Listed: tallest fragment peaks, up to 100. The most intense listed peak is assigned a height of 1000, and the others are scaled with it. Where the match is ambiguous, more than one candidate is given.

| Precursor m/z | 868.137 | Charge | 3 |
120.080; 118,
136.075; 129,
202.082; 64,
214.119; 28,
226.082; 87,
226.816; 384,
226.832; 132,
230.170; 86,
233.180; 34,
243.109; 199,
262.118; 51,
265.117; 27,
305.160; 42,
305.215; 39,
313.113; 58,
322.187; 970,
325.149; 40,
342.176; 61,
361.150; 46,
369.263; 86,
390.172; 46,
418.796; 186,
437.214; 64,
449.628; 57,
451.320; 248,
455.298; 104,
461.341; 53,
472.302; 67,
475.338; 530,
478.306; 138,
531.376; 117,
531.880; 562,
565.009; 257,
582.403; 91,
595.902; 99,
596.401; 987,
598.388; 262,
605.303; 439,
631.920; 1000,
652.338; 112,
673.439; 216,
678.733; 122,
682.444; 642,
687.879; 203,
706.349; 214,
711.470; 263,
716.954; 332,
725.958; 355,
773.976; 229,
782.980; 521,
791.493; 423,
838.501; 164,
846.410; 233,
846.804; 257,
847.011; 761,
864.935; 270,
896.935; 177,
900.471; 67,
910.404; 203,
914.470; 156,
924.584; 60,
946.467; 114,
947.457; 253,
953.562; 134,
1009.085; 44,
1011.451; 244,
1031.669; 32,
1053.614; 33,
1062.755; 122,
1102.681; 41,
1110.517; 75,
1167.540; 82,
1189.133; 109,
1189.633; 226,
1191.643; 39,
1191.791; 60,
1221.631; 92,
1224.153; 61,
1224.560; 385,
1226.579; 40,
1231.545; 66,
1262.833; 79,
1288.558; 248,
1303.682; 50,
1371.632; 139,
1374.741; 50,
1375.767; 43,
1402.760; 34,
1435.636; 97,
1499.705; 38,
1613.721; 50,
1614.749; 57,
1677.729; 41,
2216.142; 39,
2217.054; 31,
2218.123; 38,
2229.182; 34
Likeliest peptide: [TMTpro]-FQRPYGSYVM[Oxidation]ENVLFK[TMTpro] [0.90]
Modifications: a TMTpro tag on the N-terminus, oxidation on M10 and a TMTpro tag on K16; Monoisotopic mass: 2601.3911 Da; Matched intensity: 11%; Bonds covered: 8 of 15; Neutral mass: 2601.389 Da; Stretches of unproven order: F1-Y8
Marked peaks:
y1 +K[TMTpro]	451.320
y2 +F	598.388
y3 +L	711.470
y5 +NV	924.584
y6 +E	1053.614
b8	1303.682
b8++	652.338
b9 +V	1402.760
b12++ +M[Oxidation]EN	896.935
b13++ +V	946.467
a9	1374.741
parent-CH4SO+++	846.804
immonium F	120.080
immonium Y	136.075
intact tag	305.215

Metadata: Digestion: trypsin. Which instrument? Orbitrap Fusion Lumos.